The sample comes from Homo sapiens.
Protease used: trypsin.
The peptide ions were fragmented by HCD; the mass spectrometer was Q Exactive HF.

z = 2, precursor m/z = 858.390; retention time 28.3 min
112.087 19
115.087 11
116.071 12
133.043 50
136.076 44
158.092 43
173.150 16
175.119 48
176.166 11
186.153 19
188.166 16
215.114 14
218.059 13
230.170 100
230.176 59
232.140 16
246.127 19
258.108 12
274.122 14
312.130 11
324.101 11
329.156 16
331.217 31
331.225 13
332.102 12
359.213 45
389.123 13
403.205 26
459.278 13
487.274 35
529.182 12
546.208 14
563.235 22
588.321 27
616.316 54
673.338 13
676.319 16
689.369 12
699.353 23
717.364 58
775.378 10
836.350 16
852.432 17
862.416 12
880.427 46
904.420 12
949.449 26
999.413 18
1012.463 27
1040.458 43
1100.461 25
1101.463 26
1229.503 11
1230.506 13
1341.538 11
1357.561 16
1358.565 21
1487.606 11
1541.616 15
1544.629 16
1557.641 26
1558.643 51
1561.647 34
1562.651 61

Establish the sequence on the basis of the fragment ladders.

The precursor at m/z 858.390 with charge 2+ has a neutral mass of 1714.765 Da.

y-ion ladder, read starting at the C-terminus, from H2O plus a proton (19.018):
y1 175.119: +156.101 = R
y2 232.140: +57.021 = G
y4 403.205: +171.065 = possibly G + N (order not shown)
y5 563.235: +160.030 = C(+57.02)
y6 676.319: +113.084 = L/I
y7 836.350: +160.031 = C(+57.02)
y8 999.413: +163.063 = Y
y9 1100.461: +101.048 = T
y10 1229.503: +129.042 = E
y11 1357.561: +128.058 = Q
Step from the final y ion to the whole peptide (MH+): 358.21 = E with the terminal +229.16

Beginning at a proton (1.007), read the b ions from the N-terminus:
b1 359.213: +358.206 = E with the terminal +229.16
b2 487.274: +128.061 = Q
b3 616.316: +129.042 = E
b4 717.364: +101.048 = T
b5 880.427: +163.063 = Y
b6 1040.458: +160.031 = C(+57.02)

The steps fix (tmt)-EQETYC(cam)LC(cam)<171.065>GR, where a mass stands for residues that they leave open. Mass does not tell L from I, so L stands for either.

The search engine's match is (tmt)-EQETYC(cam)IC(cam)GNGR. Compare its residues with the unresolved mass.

The gap of 171.065 is GN, calculated 171.064.
The peptide's calculated mass is 1714.761 Da.

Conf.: 0.99
What each peak is: [(112.09, "imm R-17"), (133.04, "imm C(cam)"), (136.08, "imm Y"), (158.09, "y1-17"), (175.12, "y1"), (215.11, "y2-17"), (218.06, "internal C(cam)G"), (230.17, "whole tag"), (232.14, "y2"), (246.13, "internal C(cam)I-28"), (258.11, "internal QE"), (274.12, "internal C(cam)I"), (324.10, "internal YC(cam)"), (329.16, "y3-17"), (331.22, "a1"), (332.10, "internal C(cam)GN"), (359.21, "b1"), (389.12, "internal C(cam)GNG"), (403.21, "y4"), (459.28, "a2"), (487.27, "b2"), (546.21, "y5-17"), (563.24, "y5"), (588.32, "a3"), (616.32, "b3"), (676.32, "y6"), (689.37, "a4"), (699.35, "b4-18"), (717.36, "b4"), (836.35, "y7"), (852.43, "a5"), (862.42, "b5-18"), (880.43, "b5"), (999.41, "y8"), (1012.46, "a6"), (1040.46, "b6"), (1100.46, "y9"), (1101.46, "y9 iso1"), (1229.50, "y10"), (1230.51, "y10 iso1"), (1357.56, "y11"), (1358.57, "y11 iso1")]